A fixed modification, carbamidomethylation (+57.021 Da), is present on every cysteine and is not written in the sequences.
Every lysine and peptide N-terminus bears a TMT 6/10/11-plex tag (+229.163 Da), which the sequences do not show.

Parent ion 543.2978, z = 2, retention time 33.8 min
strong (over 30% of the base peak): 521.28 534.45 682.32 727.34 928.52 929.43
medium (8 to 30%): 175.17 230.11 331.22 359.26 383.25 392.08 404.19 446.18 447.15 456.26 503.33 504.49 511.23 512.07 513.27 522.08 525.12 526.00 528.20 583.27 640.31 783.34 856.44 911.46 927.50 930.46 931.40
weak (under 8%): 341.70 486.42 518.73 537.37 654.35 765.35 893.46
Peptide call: ESHVTQR (99%)
Mods: only the fixed ones; Chemical formula: C42[13C]4H77N14[15N]O15; Intensity explained: 50%; Organism: Rattus norvegicus
Assignments: 175.17 = y1, 404.19 = y3, 503.33 = y4, 640.31 = y5, 727.34 = y6, 359.26 = b1, 446.18 = b2, 583.27 = b3, 682.32 = b4, 341.70 = b4++, 783.34 = b5, 911.46 = b6, 456.26 = b6++, 765.35 = b5-H2O, 893.46 = b6-H2O, 331.22 = a1, 654.35 = a4, 534.45 = p-H2O++

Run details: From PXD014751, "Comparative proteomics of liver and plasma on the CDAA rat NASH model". The sample originates from Rattus norvegicus. Experimental condition: strain: Han Wistar (RjHan:WI); time: 12 weeks on diet; diet: CDAA and CSAA animals mixed in one TMT plex. Protein digestion was performed with trypsin. Spectra from Orbitrap Fusion Lumos, fragmentation method CID. Expect fragment mass errors of up to 0.5 m/z.